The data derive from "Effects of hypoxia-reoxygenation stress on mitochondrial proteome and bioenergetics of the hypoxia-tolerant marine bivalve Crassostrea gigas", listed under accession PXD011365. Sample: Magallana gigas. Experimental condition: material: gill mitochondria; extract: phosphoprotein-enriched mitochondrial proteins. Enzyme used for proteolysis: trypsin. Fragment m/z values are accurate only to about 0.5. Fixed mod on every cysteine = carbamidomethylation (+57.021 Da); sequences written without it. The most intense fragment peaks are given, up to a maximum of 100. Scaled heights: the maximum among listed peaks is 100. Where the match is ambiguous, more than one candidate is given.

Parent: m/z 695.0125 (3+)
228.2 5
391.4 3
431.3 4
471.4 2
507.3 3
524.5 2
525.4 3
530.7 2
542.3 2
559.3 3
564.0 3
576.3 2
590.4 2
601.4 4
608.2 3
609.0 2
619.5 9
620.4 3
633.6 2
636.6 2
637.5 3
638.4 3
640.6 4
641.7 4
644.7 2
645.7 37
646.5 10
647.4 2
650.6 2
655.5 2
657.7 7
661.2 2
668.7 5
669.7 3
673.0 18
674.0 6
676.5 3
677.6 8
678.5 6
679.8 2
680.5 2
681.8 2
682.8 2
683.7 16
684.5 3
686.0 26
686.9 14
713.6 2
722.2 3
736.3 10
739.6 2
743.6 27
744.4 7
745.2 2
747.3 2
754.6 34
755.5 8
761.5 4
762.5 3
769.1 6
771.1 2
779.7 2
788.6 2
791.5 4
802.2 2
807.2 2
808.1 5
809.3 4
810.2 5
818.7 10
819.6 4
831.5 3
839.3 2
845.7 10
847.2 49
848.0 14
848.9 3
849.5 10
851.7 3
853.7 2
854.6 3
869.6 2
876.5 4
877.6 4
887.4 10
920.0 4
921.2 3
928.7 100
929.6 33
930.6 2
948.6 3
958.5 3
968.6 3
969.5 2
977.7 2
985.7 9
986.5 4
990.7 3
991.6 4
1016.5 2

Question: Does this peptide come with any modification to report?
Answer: No, none to report.

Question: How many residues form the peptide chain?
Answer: 19 residues in total.

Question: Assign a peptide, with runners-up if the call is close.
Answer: {"LNYGQYGVQALDGGYLSHK": 0.99}

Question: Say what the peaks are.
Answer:
* 228.2 = b2+
* 576.3 = b5+
* 619.5 = y17+++
* 673.0 = y13++
* 754.6 = y14++
* 761.5 = y7+
* 818.7 = y15++
* 847.2 = y16++
* 876.5 = y8+
* 928.7 = y17++
* 985.7 = y18++

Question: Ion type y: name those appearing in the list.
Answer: y7, y8, y13, y14, y15, y16, y17 and y18.